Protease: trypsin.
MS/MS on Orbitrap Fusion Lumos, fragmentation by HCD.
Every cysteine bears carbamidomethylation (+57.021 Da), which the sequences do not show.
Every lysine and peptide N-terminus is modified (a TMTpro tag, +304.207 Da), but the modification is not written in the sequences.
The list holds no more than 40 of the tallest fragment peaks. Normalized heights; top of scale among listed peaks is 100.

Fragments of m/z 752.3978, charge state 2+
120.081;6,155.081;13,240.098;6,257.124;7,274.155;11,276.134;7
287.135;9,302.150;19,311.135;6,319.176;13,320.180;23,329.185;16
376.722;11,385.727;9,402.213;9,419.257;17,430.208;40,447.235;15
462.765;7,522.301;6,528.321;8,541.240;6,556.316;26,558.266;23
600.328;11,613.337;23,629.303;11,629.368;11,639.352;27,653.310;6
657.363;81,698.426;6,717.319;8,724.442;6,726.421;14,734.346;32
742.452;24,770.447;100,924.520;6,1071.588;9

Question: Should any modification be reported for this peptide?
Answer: No modifications to list.

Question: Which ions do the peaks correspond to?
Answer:
mz,ion
734.346,y7
419.257,b1 +N
556.316,b2 +H
657.363,b3 +T
770.447,b4 +I
924.520,b6 +PG
462.765,b6 2+
1071.588,b7 +F
600.328,b8 2+ +Q
287.135,y3-H2O
717.319,y7-NH3
639.352,b3-H2O
528.321,a2
629.368,a3
742.452,a4
155.081,internal PG
257.124,internal QQ
276.134,internal FQ
302.150,internal PGF
430.208,internal PGFQ
558.266,internal PGFQQ
629.303,internal PGFQQA
120.081,imm F

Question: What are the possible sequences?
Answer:
1) NHTIPGFQQAS (0.99)

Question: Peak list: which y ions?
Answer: y7.

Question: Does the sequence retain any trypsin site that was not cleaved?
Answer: Missed cleavages: none.